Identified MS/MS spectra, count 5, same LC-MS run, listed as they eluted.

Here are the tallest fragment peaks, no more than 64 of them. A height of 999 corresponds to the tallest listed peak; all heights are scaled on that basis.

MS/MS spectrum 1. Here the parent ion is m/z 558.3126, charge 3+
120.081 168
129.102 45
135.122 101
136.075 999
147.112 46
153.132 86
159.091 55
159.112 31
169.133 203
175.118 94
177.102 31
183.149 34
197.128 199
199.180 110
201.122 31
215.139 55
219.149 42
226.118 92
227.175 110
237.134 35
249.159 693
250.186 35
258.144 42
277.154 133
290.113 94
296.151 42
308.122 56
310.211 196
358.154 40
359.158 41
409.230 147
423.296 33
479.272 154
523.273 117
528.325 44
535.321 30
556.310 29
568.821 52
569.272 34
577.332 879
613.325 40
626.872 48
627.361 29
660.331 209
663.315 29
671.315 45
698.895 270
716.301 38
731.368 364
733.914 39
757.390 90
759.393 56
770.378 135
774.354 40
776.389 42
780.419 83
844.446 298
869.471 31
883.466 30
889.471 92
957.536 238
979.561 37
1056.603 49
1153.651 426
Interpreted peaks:
175.118,y1 +R
409.230,y3 +PH
523.273,y4 +N
660.331,y5 +H
731.368,y6 +A
844.446,y7 +L
957.536,y8 +L
479.272,y8²⁺
1056.603,y9 +V
1153.651,y10 +P
577.332,y10²⁺
698.895,y13²⁺ +GSV
780.419,y14²⁺ +Y
277.154,b2 +LY
568.821,y10-NH3²⁺
249.159,a2
169.133,int. VP-CO
197.128,int. VP
199.180,int. LL-CO
227.175,int. LL
290.113,int. YGS-H2O
308.122,int. YGS
310.211,int. PVL
423.296,int. PVLL
136.075,immonium Y
Shortlist:
  LYGSVPVLLAHNPHR [99%]
Calculated mass: 1671.9209 Da
Share of listed intensity explained: 76%
Backbone bonds with an ion: 11 of 14

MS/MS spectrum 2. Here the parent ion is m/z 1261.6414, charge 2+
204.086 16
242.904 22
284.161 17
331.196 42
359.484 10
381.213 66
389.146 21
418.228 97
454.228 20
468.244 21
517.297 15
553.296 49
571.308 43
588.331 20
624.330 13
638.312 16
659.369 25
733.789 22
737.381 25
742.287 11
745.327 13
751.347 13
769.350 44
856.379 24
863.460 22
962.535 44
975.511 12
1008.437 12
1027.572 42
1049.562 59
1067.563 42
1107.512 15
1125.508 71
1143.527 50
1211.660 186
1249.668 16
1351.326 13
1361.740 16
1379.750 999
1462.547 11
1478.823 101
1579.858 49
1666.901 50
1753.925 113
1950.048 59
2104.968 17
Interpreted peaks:
331.196,y3 +PSK
418.228,y4 +S
517.297,y5 +V
588.331,y6 +A
659.369,y7 +A
1027.572,y11
1211.660,y13 +PS
1379.750,y15 +PA
1478.823,y16 +V
1579.858,y17 +T
1666.901,y18 +S
1753.925,y19 +S
1950.048,y21 +PV
1067.563,y23²⁺ +PS
389.146,b3 +SWD
769.350,b7
856.379,b8 +S
1143.527,b11 +STV
571.308,y6-NH3
1361.740,y15-H2O
751.347,b7-H2O
1125.508,b11-H2O
284.161,int. SPV
381.213,int. PSPV
468.244,int. PSPVS
553.296,int. PSPLSA
Shortlist:
  SWDPSPVSSTVPAPSPLSAAAVSPSK [99%]
Calculated mass: 2521.2700 Da
Share of listed intensity explained: 85%
Backbone bonds with an ion: 14 of 25

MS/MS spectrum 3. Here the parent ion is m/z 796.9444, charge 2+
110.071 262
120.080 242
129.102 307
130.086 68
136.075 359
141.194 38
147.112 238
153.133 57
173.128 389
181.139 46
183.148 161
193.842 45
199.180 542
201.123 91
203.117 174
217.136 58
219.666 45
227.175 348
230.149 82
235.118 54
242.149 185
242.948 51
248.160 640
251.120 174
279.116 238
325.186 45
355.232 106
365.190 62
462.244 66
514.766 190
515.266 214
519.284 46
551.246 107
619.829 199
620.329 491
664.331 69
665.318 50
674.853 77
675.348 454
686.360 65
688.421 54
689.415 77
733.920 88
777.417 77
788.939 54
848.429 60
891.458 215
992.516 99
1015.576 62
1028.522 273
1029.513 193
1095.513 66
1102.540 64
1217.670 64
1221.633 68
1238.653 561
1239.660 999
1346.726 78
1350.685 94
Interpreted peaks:
147.112,y1 +K
248.160,y2 +T
551.246,y5 +MGD
664.331,y6 +L
777.417,y7 +L
891.458,y8 +N
1028.522,y9 +H
514.766,y9²⁺
1238.653,y11 +PI
619.829,y11²⁺
227.175,b2 +IL
355.232,b3 +Q
129.102,y1-H2O
130.086,y1-NH3
230.149,y2-H2O
1221.633,y11-NH3
674.853,y12-H2O²⁺
675.348,y12-NH3²⁺
199.180,a2
242.149,int. LQ
365.190,int. IHN
462.244,int. PIHN
110.071,immonium H
515.266,y9²⁺ 13C
Shortlist:
  ILQPIHNLLMGDTK [99%]
Calculated mass: 1591.8756 Da
Share of listed intensity explained: 52%
Backbone bonds with an ion: 9 of 13

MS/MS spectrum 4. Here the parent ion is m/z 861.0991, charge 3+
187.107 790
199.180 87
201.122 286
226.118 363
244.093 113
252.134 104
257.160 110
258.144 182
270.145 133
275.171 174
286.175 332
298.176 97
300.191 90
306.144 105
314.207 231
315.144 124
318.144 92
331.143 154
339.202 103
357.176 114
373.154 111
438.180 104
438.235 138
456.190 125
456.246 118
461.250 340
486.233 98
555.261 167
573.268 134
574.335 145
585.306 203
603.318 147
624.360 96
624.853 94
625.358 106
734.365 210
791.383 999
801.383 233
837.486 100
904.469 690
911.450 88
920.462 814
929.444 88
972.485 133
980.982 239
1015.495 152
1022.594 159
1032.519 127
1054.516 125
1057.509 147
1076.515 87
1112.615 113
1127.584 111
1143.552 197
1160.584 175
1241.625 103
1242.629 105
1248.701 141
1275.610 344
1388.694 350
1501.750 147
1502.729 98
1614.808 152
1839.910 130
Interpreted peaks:
275.171,y2 +QK
461.250,y3 +W
574.335,y4 +L
734.365,y5 +C[Carbamidomethyl]
791.383,y6 +G
904.469,y7 +L
1032.519,y8 +Q
1160.584,y9 +Q
1275.610,y10 +D
1388.694,y11 +L
980.982,y17²⁺
1054.516,y18²⁺ +F
187.107,b2 +SV
286.175,b3 +V
257.160,y2-H2O
258.144,y2-NH3
1015.495,y8-NH3
1143.552,y9-NH3
456.246,b5-H2O
201.122,int. TV
244.093,int. DQ
314.207,int. TVL
315.144,int. WQ
331.143,int. LGC[Carbamidomethyl]
357.176,int. LDQ
373.154,int. PMGS
573.268,int. PMGSTV
Shortlist:
  SVVSTFPMGSTVLDQQLGC[Carbamidomethyl]LWQK [99%]
Calculated mass: 2580.2716 Da
Share of listed intensity explained: 57%
Backbone bonds with an ion: 14 of 22

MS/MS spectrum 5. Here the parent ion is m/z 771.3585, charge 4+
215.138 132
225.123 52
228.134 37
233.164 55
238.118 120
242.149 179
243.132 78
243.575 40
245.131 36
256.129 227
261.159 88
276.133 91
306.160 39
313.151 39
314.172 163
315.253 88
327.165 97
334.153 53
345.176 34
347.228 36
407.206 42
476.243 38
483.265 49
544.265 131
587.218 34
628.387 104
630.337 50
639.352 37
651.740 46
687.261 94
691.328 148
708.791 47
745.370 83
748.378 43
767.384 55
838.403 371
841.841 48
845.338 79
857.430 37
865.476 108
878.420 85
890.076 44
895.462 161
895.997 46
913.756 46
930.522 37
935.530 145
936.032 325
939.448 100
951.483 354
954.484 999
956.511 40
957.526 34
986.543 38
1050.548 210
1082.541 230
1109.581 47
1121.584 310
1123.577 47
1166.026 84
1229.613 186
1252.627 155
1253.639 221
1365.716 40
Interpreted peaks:
306.160,y2 +MR
407.206,y3 +T
544.265,y4 +H
691.328,y5 +F
838.403,y6 +F
951.483,y7 +L
476.243,y7²⁺
1050.548,y8 +V
1121.584,y9 +A
1252.627,y10 +M
1365.716,y11 +I
345.176,b4
256.129,b3-H2O
327.165,b4-H2O
314.172,int. AEI
1253.639,y10 13C
Shortlist:
  ATTAAGSGHPTSC[Carbamidomethyl]C[Carbamidomethyl]SAAEIMAVLFFHTMR [90%]
Calculated mass: 3081.3929 Da
Share of listed intensity explained: 35%
Backbone bonds with an ion: 11 of 28

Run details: Sample species: Homo sapiens. Dissociation method: HCD.